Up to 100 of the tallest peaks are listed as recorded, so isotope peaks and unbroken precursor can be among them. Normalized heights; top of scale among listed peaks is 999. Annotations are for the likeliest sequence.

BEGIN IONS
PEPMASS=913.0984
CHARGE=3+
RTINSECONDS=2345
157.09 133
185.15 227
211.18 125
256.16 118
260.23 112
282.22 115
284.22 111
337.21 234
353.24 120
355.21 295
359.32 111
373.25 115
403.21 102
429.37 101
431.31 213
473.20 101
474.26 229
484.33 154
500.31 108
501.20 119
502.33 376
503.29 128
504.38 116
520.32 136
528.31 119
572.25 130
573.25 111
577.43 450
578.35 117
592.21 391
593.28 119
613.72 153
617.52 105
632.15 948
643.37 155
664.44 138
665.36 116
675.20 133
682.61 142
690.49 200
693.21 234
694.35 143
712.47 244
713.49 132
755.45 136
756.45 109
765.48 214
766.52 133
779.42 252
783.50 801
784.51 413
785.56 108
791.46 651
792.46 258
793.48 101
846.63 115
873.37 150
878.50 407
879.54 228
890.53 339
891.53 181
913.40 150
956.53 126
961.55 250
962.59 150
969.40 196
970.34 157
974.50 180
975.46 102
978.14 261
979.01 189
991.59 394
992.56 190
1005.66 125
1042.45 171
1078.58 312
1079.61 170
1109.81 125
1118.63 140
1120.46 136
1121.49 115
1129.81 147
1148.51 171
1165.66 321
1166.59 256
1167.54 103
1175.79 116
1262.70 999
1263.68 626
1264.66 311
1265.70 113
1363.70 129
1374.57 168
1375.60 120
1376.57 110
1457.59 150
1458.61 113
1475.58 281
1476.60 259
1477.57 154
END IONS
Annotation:
| m/z | ion |
|---|---|
| 256.16 | b3 |
| 337.21 | b4-H2O |
| 355.21 | b4 |
| 359.32 | y3 |
| 474.26 | a5 |
| 484.33 | b5-H2O |
| 502.33 | b5 |
| 520.32 | y4 |
| 577.43 | y5 |
| 578.35 | y5 iso1 |
| 632.15 | y12 2+ |
| 682.61 | y13 2+ |
| 690.49 | y6 |
| 712.47 | b7 |
| 713.49 | b7 iso1 |
| 755.45 | a8 |
| 765.48 | b8-H2O |
| 766.52 | b8-H2O iso1 |
| 783.50 | b8 |
| 784.51 | b8 iso1 |
| 791.46 | y7 |
| 792.46 | y7 iso1 |
| 890.53 | y8 |
| 891.53 | y8 iso1 |
| 978.14 | y18 2+ |
| 991.59 | y9 |
| 992.56 | y9 iso1 |
| 1078.58 | y10 |
| 1079.61 | y10 iso1 |
| 1109.81 | b22 2+ or y21-H2O 2+ |
| 1118.63 | y21 2+ |
| 1165.66 | y11 |
| 1166.59 | y11 iso1 |
| 1262.70 | y12 |
| 1263.68 | y12 iso1 |
| 1363.70 | y13 |
| 1374.57 | b13 |
| 1375.60 | b13 iso1 |
| 1475.58 | b14 |
| 1476.60 | b14 iso1 |
Candidates:
  APSVFPLAPC(+58.01)C(+58.01)GDTPSSTVTLGC(+58.01)LVK [99%]
Modified residues: carboxymethylation on C10, carboxymethylation on C11 and carboxymethylation on C23
Mass error: +1.4 ppm
Intensity explained: 56%
Backbone bonds with an ion: 16 of 25
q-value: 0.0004
Measured neutral mass: 2736.273 Da
Residues the ladder does not order: A1-S3, P6-L7, P9-D13, L24-K26

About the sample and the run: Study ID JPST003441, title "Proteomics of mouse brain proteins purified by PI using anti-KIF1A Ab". Source organism: Mus musculus. The sample: material: brain; treatment: pull-down with anti-KIF1A antibody. Proteins were cut into peptides with trypsin. Mass spectrometer Orbitrap Fusion Lumos, fragmentation HCD. Fragment m/z values are accurate only to about 0.5.